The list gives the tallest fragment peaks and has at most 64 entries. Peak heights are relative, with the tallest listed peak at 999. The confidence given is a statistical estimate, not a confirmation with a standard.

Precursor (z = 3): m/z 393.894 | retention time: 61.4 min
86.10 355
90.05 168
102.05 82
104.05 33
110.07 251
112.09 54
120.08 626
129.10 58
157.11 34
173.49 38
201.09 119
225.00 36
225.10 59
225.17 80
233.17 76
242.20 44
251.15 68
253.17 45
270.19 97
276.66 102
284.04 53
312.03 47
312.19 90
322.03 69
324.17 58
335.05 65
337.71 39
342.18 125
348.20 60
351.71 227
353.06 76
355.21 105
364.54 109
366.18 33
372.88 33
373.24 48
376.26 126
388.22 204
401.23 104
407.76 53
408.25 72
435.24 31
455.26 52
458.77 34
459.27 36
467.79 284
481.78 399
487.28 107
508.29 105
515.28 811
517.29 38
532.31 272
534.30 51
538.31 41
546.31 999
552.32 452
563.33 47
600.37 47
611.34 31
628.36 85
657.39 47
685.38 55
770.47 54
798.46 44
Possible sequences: {"RLMNLPLHSV": 0.99}
Matched intensity: 39%
Source protein: Protein Niban 1 (NIBAN1, Q9BZQ8)
Order not fixed by the main ion series: R1-L2, H8-V10
What each peak is: 86.10 imm. L/I, 104.05 imm. M, 110.07 imm. H, 112.09 imm. R-NH3, 242.20 a2, 253.17 b2-NH3, 270.19 b2, 276.66 y5++, 324.17 y3-H2O, 342.18 y3, 348.20 int(PLH), 373.24 a3, 388.22 precursor-NH3+++, 401.23 b3, 435.24 int(PLHS), 455.26 y4, 487.28 a4, 515.28 b4, 534.30 y5-H2O, 552.32 y5, 600.37 a5, 611.34 b5-NH3, 628.36 b5

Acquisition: The biological source of the sample is Homo sapiens. Experimental condition: run type: fraction series; strain: SK-N-MC expressing HLA-A*02:01; material: cells; health: Ewing sarcoma; treatment: interferon gamma; dose: 100 IU/mL; time: 24 h; extract: HLA class I peptides (bb7.2 immunoprecipitation); fraction: 3. Protease treatment was omitted before the peptides were measured. Instrument: Orbitrap Fusion (fragmentation by HCD).